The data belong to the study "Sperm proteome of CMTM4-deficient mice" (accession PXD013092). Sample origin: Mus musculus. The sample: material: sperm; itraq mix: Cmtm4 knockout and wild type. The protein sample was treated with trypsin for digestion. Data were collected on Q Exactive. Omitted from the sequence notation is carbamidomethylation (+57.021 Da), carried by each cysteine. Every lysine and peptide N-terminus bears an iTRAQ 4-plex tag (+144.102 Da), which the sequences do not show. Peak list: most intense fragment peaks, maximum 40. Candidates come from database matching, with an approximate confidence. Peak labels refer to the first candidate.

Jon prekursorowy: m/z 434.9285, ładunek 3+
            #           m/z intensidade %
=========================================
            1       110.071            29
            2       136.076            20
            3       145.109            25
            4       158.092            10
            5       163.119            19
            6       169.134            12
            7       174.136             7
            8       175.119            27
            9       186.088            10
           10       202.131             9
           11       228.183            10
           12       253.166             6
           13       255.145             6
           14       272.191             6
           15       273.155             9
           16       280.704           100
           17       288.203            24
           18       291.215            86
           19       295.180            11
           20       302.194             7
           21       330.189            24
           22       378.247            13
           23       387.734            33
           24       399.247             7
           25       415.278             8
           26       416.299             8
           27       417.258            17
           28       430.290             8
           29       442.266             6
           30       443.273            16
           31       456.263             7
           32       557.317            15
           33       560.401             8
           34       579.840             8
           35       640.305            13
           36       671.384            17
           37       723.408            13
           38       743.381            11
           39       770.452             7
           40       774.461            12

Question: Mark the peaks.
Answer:
291.215	y1
560.401	y3
280.704	y3²⁺
202.131	b1
330.189	b2
443.273	b3
557.317	b4
743.381	b6
430.290	y2-NH3
272.191	y3-NH3²⁺
174.136	a1
302.194	a2
415.278	a3
158.092	internal NA-CO
186.088	internal NA
145.109	tag ion

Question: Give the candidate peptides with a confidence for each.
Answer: GQLNADLRK [0.99]

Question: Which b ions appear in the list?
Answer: b1, b2, b3, b4 and b6.